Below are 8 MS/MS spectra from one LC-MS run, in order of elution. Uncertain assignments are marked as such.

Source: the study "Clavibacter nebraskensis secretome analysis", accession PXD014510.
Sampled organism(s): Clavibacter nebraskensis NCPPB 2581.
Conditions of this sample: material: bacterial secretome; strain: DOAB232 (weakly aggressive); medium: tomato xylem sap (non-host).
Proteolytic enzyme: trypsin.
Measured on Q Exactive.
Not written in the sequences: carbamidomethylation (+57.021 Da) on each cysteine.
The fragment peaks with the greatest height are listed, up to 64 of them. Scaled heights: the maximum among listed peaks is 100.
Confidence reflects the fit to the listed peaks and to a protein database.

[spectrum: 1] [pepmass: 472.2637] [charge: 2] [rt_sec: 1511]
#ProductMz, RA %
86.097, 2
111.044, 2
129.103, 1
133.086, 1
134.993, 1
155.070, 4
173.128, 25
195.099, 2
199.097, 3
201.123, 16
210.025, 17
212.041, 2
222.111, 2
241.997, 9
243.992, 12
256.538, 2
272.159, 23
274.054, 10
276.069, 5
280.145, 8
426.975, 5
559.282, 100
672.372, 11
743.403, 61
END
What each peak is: [(86.097, "immonium L/I"), (173.128, "a2"), (201.123, "b2"), (272.159, "b3"), (280.145, "y5++"), (559.282, "y5"), (672.372, "y6"), (743.403, "y7")]
Peptide candidates:
1. TVALPETGR	fairly confident, 90%

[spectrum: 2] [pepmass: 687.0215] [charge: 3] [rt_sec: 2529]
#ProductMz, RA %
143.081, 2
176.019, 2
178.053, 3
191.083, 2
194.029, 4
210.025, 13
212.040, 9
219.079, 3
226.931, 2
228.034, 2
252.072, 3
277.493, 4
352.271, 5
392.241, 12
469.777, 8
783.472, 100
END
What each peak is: [(143.081, "int AA"), (191.083, "a2"), (219.079, "b2"), (392.241, "y9++"), (469.777, "y11-NH3++"), (783.472, "y9")]
Peptide candidates:
1. SMLGGSADVTQGTAPAGAAVLGK	tentative, 60%

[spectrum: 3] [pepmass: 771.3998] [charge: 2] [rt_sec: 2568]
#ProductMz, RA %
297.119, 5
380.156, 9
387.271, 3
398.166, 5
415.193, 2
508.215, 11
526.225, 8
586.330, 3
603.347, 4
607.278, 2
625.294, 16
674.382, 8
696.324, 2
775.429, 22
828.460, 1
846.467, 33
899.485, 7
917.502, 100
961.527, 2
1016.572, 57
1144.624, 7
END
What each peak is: [(297.119, "b3"), (380.156, "b4-H2O"), (387.271, "y3"), (398.166, "b4"), (415.193, "int GQTQ"), (508.215, "b5-H2O"), (526.225, "b5"), (603.347, "y5"), (607.278, "b6-H2O"), (625.294, "b6"), (674.382, "y6"), (696.324, "b7"), (775.429, "y7"), (828.460, "y8-H2O"), (846.467, "y8"), (899.485, "y9-H2O"), (917.502, "y9"), (1016.572, "y10"), (1144.624, "y11")]
Peptide candidates:
1. (pyro)-QGQTQVAATATDLVR	confident, 99%

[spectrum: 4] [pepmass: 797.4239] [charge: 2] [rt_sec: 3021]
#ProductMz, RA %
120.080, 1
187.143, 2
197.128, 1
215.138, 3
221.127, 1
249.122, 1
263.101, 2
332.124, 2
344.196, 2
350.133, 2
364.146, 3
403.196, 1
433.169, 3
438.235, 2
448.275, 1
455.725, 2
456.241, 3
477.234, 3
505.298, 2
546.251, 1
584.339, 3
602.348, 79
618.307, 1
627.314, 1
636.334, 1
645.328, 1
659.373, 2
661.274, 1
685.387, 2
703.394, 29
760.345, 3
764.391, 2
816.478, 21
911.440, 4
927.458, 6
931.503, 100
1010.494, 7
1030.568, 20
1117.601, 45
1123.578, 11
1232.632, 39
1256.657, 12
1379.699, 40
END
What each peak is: [(120.080, "immonium F"), (187.143, "a2"), (197.128, "b2-H2O"), (215.138, "b2"), (221.127, "int TF-CO"), (249.122, "int TF"), (263.101, "int FD"), (332.124, "int FDS-H2O"), (344.196, "b3-H2O"), (350.133, "int FDS"), (364.146, "int TFD"), (448.275, "y4"), (456.241, "int PGSLT"), (477.234, "b4"), (505.298, "y5"), (546.251, "b5-H2O"), (584.339, "y6-H2O"), (602.348, "y6"), (685.387, "y7-H2O"), (703.394, "y7"), (760.345, "b7-H2O"), (816.478, "y8"), (931.503, "y9"), (1030.568, "y10"), (1117.601, "y11"), (1232.632, "y12"), (1379.699, "y13")]
Peptide candidates:
1. ITFDSVDLTPGSLTK	confident, 99%

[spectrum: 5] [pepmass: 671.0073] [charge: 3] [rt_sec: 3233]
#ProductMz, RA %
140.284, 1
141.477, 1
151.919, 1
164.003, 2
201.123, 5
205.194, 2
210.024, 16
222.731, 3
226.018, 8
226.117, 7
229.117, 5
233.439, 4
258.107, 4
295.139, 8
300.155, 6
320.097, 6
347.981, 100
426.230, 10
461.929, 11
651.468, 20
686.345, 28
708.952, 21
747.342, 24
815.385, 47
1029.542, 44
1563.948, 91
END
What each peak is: [(201.123, "a2"), (229.117, "b2"), (258.107, "int EAG"), (300.155, "b3"), (426.230, "int LPQS"), (686.345, "y6"), (815.385, "y7")]
Peptide candidates:
1. VEAGELPQSALTEFSAAYK	fairly confident, 90%

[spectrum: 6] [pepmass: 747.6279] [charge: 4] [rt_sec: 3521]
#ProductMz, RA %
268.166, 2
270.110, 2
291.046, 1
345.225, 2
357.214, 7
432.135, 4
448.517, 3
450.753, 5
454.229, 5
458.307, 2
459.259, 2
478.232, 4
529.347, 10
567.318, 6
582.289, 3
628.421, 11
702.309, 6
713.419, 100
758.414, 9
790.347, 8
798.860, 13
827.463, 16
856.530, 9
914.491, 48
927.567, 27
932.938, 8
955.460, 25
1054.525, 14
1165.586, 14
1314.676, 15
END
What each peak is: [(268.166, "int PGL"), (270.110, "int PGD"), (357.214, "y7++"), (432.135, "b4"), (454.229, "int PGDLA"), (478.232, "int NTYV"), (713.419, "y7"), (758.414, "y22+++"), (790.347, "b14-NH3++"), (798.860, "b14++"), (827.463, "y8"), (914.491, "y9")]
Peptide candidates:
1. SDDNPWNTYVHPGLPIGPISNPGDLAIK	tentative, 60%

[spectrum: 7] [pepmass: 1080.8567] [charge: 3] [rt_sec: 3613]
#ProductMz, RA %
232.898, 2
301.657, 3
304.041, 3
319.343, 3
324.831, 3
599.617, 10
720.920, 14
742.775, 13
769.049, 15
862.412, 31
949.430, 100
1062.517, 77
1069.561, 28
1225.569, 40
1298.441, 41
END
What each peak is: [(862.412, "y10"), (949.430, "y11"), (1062.517, "y12"), (1069.561, "b10"), (1225.569, "y13")]
Peptide candidates:
1. EMNATKPALILMSEAVDNSYLSSGATGGAADR	tentative, 60%

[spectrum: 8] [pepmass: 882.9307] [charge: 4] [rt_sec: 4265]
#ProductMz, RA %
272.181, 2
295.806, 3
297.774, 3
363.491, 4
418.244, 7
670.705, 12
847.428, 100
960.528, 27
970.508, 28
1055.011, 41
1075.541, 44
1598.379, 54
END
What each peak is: [(418.244, "y4"), (847.428, "y8"), (960.528, "y9"), (1075.541, "y10")]
Peptide candidates:
1. IPENWAFDQILEHTIGAGDQAFDIDTNVVSGR	tentative, 60%